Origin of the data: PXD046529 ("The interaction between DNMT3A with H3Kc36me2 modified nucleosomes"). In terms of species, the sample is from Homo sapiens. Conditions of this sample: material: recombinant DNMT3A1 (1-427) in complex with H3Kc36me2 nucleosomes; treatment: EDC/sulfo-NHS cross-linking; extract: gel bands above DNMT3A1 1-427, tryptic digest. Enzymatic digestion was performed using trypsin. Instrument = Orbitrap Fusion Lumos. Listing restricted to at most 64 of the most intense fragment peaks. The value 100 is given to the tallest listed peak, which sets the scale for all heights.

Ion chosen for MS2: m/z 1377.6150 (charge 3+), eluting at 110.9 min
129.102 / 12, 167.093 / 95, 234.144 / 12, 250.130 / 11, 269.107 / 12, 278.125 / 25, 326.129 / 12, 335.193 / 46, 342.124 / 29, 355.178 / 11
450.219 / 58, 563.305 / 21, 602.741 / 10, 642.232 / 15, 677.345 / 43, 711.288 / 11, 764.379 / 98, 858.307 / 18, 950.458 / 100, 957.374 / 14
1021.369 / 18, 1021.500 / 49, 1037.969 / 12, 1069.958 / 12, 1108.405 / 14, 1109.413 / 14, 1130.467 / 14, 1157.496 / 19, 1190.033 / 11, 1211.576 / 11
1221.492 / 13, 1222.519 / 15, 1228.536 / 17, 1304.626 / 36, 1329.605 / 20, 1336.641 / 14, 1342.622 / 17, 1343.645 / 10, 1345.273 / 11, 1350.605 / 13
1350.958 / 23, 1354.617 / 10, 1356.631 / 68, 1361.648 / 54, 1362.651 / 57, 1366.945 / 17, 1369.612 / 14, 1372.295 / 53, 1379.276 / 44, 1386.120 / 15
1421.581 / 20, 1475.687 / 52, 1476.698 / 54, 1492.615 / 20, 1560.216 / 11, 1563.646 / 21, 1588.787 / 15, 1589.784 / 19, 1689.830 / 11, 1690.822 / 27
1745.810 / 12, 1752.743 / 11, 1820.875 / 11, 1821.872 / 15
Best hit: H(+57.02)M(+15.99)NADTDYSIAEAAFNKGETAMTINGPWAWSNIDTSK
Certainty: 80%
Peak assignments: {"129.102": "y1-H2O+", "167.093": "a1+", "234.144": "y2+", "278.125": "b2-CH4SO+", "335.193": "y3+", "342.124": "b2+", "355.178": "int(PWA)", "450.219": "y4+", "563.305": "y5+", "602.741": "b10-NH3++", "642.232": "b5+", "677.345": "y6+", "711.288": "b12++", "764.379": "y7+", "858.307": "b7+", "950.458": "y8+", "957.374": "b8-CH4SO+", "1021.369": "b8+", "1021.500": "y9+", "1069.958": "b19++", "1108.405": "b9+", "1109.413": "b9+ isotope", "1157.496": "b10-CH4SO+", "1221.492": "b10+", "1304.626": "y11+", "1343.645": "y12-H2O+", "1361.648": "y12+", "1362.651": "y12+ isotope", "1421.581": "b12+", "1475.687": "y13+", "1476.698": "y13+ isotope", "1492.615": "b13+", "1563.646": "b14+", "1588.787": "y14+", "1589.784": "y14+ isotope", "1689.830": "y15+", "1820.875": "y16+", "1821.872": "y16+ isotope"}